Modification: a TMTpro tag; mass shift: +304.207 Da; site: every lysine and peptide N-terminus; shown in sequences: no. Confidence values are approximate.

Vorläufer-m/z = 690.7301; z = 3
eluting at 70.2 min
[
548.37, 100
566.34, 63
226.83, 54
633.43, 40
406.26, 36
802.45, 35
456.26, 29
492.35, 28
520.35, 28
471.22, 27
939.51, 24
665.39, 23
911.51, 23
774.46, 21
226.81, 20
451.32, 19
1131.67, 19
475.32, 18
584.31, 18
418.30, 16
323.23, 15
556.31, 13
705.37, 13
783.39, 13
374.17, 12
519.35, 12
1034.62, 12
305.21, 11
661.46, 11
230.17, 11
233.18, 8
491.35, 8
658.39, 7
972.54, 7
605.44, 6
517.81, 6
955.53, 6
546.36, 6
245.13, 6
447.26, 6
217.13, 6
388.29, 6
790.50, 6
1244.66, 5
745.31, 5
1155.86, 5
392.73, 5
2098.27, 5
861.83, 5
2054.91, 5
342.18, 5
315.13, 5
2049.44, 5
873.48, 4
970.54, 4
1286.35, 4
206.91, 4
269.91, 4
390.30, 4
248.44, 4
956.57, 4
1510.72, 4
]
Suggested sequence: LGW[+3.9949]HHPPFEIPK (90%)
Elemental formula: C87[13C]14H150N20[15N]4O22
Theoretical neutral mass: 2069.1708 Da
Bond coverage: 10 of 11
Observed mass: 2069.168 Da
Order taken from the database: P7-F8
Peak identities: 451.32 (y1), 548.37 (y2), 661.46 (y3), 790.50 (y4), 1034.62 (y6), 517.81 (y6 2+), 1131.67 (y7), 566.34 (y7 2+), 418.30 (b1), 475.32 (b2), 665.39 (b3), 802.45 (b4), 939.51 (b5), 705.37 (b9 2+), 392.73 (b4-H2O 2+), 390.30 (a1), 774.46 (a4), 911.51 (a5), 217.13 (int. PF-CO), 245.13 (int. PF), 342.18 (int. PPF), 374.17 (int. PFE), 471.22 (int. PPFE), 584.31 (int. PPFEI), 305.21 (intact tag)

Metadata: The protease here was trypsin. Acquired on Orbitrap Fusion Lumos.